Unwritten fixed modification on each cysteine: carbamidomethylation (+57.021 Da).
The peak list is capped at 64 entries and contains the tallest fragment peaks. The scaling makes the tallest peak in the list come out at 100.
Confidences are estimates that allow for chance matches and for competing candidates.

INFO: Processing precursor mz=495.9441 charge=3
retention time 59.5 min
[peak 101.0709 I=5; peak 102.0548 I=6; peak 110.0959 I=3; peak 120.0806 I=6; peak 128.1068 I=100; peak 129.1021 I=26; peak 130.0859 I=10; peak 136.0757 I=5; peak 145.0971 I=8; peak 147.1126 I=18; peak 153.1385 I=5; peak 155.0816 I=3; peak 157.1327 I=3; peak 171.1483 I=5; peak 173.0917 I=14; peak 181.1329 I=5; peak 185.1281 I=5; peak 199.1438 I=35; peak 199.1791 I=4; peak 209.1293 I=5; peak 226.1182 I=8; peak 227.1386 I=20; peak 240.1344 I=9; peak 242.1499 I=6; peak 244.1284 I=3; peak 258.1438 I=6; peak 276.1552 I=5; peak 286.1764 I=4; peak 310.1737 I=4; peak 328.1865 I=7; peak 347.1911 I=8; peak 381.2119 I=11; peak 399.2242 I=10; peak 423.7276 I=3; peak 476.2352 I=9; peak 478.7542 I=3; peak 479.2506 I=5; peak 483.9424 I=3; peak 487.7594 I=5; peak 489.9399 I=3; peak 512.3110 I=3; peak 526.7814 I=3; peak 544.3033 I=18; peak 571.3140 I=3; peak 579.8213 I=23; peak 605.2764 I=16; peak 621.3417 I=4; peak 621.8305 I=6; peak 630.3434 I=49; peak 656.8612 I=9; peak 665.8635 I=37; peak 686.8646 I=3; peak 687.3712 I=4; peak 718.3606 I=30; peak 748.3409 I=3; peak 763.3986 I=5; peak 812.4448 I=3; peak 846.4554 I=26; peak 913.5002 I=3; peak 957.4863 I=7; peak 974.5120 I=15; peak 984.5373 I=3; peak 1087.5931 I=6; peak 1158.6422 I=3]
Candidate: [+42.0106]-LATALQKLEEAEK
Probability correct: 99%
Modified residues: acetylation on the N-terminus
Chemical formula: C65H112N16O23
Precursor mass error: +1.2 ppm
Intensity explained: 90%
Bond coverage: 12 of 12
Residues whose order the peaks leave open: none
Annotated peaks:
m/z 101.0709: imm Q
m/z 102.0548: imm E
m/z 128.1068: a1
m/z 129.1021: y1-18
m/z 130.0859: y1-17
m/z 145.0971: int. AT-28
m/z 147.1126: y1
m/z 155.0816: int. AT-18
m/z 157.1327: int. AL-28
m/z 173.0917: int. AT
m/z 185.1281: int. AL
m/z 199.1438: a2
m/z 209.1293: b2-18
m/z 226.1182: int. ATA-18
m/z 227.1386: b2
m/z 242.1499: int. LQ
m/z 244.1284: int. ATA
m/z 258.1438: y2-18
m/z 276.1552: y2
m/z 286.1764: int. TAL
m/z 310.1737: b3-18
m/z 328.1865: b3
m/z 347.1911: y3
m/z 381.2119: b4-18
m/z 399.2242: b4
m/z 423.7276: y7^2+
m/z 476.2352: y4
m/z 478.7542: y8-18^2+
m/z 479.2506: y8-17^2+
m/z 487.7594: y8^2+
m/z 489.9399: prec-18^3+
m/z 512.3110: b5
m/z 544.3033: y9^2+
m/z 571.3140: y10-17^2+
m/z 579.8213: y10^2+
m/z 605.2764: y5
m/z 621.3417: y11-18^2+
m/z 621.8305: y11-17^2+
m/z 630.3434: y11^2+
m/z 656.8612: y12-18^2+
m/z 665.8635: y12^2+
m/z 718.3606: y6
m/z 846.4554: y7
m/z 957.4863: y8-17
m/z 974.5120: y8
m/z 1087.5931: y9
m/z 1158.6422: y10

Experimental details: The biological material was derived from Homo sapiens. The peptides result from digestion with trypsin. The fragments were produced by HCD.